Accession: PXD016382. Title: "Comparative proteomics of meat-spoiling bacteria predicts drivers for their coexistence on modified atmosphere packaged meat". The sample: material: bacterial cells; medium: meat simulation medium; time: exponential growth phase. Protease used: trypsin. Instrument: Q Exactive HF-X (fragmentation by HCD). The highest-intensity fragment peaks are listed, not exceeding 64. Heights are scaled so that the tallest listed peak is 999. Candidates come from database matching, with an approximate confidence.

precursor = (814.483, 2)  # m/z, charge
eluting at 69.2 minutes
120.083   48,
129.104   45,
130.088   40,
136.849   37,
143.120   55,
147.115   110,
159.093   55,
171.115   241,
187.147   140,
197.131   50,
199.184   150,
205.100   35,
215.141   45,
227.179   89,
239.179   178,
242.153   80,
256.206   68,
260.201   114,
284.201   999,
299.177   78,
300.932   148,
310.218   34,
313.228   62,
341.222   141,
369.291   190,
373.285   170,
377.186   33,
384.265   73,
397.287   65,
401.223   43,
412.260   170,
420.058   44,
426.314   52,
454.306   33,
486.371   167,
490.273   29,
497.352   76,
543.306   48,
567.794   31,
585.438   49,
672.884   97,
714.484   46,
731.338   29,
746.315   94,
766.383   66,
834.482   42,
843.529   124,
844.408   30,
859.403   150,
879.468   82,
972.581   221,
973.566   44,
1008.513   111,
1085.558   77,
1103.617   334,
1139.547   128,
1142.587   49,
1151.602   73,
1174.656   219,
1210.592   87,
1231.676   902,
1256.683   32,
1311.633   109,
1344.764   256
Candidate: IGIIGAMEEEVILLK
Est. probability: 99%
Molecular formula: C74H130N16O22S
Calculated mass: 1626.9266 Da
Intensity explained: 67%
Bond coverage: 13 of 14
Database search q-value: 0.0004
Source protein: 5'-methylthioadenosine/S-adenosylhomocysteine nucleosidase (mtnN, A0AAW8RAX1)
Neutral mass: 1626.951 Da
Order not fixed by the main ion series: I1-G2
Peak annotations:
y1-H2O	129.10
y1-NH3	130.09
a2	143.12
y1	147.12
b2	171.12
int. II-CO	199.18
int. II	227.18
int. IGA	242.15
a3	256.21
y2	260.20
b3	284.20
int. GIIG	341.22
a4	369.29
y3	373.29
b4	397.29
a5	426.31
b5	454.31
y4	486.37
y9-H2O++	543.31
y5	585.44
y12++	672.88
y6	714.48
y7	843.53
y8	972.58
y9	1103.62
b11	1142.59
y10	1174.66
y11	1231.68
y12	1344.76
Probable second peptide in the scan: FGITAMEITDEVFR, charge 2, m/z 814.91; its peaks: b2 205.10, b5 490.27, y6 766.38, y7 879.47, y8 1008.51, y9 1139.55, y10 1210.59